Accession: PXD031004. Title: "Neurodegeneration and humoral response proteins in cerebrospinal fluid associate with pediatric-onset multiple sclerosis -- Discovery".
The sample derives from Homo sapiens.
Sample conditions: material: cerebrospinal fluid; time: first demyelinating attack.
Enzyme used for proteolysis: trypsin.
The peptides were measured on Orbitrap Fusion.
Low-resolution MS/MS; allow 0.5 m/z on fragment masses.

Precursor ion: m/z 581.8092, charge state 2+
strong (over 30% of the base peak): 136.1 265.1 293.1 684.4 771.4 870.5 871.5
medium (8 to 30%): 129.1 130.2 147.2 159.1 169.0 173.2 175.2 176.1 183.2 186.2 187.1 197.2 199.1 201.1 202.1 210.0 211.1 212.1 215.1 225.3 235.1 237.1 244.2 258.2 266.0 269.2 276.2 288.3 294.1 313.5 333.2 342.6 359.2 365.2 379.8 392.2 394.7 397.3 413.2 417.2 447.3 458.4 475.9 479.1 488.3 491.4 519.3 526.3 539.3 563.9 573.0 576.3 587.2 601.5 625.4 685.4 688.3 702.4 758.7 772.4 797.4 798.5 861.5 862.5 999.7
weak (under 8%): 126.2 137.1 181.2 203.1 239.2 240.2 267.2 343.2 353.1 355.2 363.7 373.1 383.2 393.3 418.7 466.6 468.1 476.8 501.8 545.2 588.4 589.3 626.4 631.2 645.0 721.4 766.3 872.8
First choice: YEVSPVALQ[Deamidated]R, probability 0.98
PTMs: deamidation on Q9 | Molecular formula: C52H83N13O17 | Theoretical neutral mass: 1161.6030 Da | Explained intensity: 39% | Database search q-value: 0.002 | Protein match: Receptor-type tyrosine-protein phosphatase N2 (PTPRN2, Q92932) | Species: Homo sapiens | Order taken from the database: L8-Q9
Explained peaks:
175.2 y1
265.1 a2
293.1 b2
392.2 b3
417.2 y3
479.1 b4
488.3 y4
573.0 prec-H2O++
576.3 b5
684.4 y6
685.4 y6 iso1
771.4 y7
772.4 y7 iso1
870.5 y8
871.5 y8 iso1
999.7 y9